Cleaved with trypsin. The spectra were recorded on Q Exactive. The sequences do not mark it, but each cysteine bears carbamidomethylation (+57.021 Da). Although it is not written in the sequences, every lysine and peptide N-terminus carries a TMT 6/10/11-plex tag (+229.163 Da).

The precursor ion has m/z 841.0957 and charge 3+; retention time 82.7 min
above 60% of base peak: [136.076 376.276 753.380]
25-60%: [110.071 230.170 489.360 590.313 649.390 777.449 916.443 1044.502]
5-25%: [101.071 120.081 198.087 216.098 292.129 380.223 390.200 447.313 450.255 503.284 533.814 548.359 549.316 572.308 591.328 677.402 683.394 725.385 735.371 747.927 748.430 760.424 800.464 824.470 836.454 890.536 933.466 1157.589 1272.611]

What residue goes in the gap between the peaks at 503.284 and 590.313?
The spacing comes out at 87.029. That corresponds to serine (S), residue mass 87.032.

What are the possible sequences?
- CLSYYQLDGSNTIQCIK	very high

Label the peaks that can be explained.
y1 = 376.276; y2 = 489.360; y3 = 649.390; y4 = 777.449; y5 = 890.536; b1 = 390.200; b2 = 503.284; b3 = 590.313; b4 = 753.380; b5 = 916.443; b6 = 1044.502; b7 = 1157.589; b8 = 1272.611; y4-NH3 = 760.424; b3-H2O = 572.308; b4-H2O = 735.371; a4 = 725.385; int(NT-H2O) = 198.087; int(NT) = 216.098; int(YQ) = 292.129; immonium Q = 101.071; immonium Y = 136.076; intact tag = 230.170

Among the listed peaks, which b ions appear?
b1, b2, b3, b4, b5, b6, b7 and b8.

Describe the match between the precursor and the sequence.
Theoretical m/z 841.0992; mass error -4.2 ppm.

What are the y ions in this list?
y1, y2, y3, y4 and y5.